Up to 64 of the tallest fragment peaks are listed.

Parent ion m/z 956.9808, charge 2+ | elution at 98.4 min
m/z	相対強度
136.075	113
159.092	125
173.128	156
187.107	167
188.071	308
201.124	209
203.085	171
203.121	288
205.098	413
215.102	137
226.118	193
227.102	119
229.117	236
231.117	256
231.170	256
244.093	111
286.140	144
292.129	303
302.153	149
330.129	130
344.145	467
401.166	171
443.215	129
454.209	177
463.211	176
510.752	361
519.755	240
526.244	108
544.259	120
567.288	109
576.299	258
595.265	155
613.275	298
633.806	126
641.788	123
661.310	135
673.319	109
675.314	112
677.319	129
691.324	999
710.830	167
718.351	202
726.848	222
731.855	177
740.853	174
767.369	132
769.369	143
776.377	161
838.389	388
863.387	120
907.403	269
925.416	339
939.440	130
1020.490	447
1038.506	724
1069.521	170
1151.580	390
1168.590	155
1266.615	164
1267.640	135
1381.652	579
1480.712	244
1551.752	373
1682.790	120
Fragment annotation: y2 at 231.170, b2 at 231.117, b3 at 302.153, b5 at 526.244, b6 at 613.275, b8 at 838.389, b9 at 925.416, b9^2 at 463.211, b10 at 1038.506, b10^2 at 519.755, b11 at 1151.580, b11^2 at 576.299, b12 at 1266.615, b12^2 at 633.806, b13 at 1381.652, b13^2 at 691.324, b14 at 1480.712, b14^2 at 740.853, b15 at 1551.752, b15^2 at 776.377, b16 at 1682.790, b6-18 at 595.265, b9-18 at 907.403, b9-18^2 at 454.209, b10-18 at 1020.490, b10-18^2 at 510.752, b11-18^2 at 567.288, b14-18^2 at 731.855, b15-18^2 at 767.369, a2 at 203.121, int(SI-28) at 173.128, int(DV-28) at 187.107, int(SI) at 201.124, int(MA) at 203.085, int(DV) at 215.102, int(PQ) at 226.118, int(LD) at 229.117, int(DVA) at 286.140, int(DDV) at 330.129, int(LDD) at 344.145, int(DDVA) at 401.166, int(LDDV) at 443.215
Top hit: VMAHSSPQSILDDVAMVL
Confidence: near certain, 99%
Other possibilities: none found
Mods: none
Chemical formula: C82H137N21O27S2
Monoisotopic mass: 1911.9434 Da
Share of listed intensity explained: 75%
Backbone bonds with an ion: 13 of 17
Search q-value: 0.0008
Neutral mass: 1911.947 Da
Stretches of unproven order: V1-M2, H4-S5, P7-Q8, V17-L18

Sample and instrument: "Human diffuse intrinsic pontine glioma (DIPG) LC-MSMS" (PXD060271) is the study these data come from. Organism(s): Homo sapiens. Conditions of this sample: material: cells; extract: anti-Flag immunoprecipitation. Proteins were digested with trypsin. MS/MS on Q Exactive HF, fragmentation by HCD.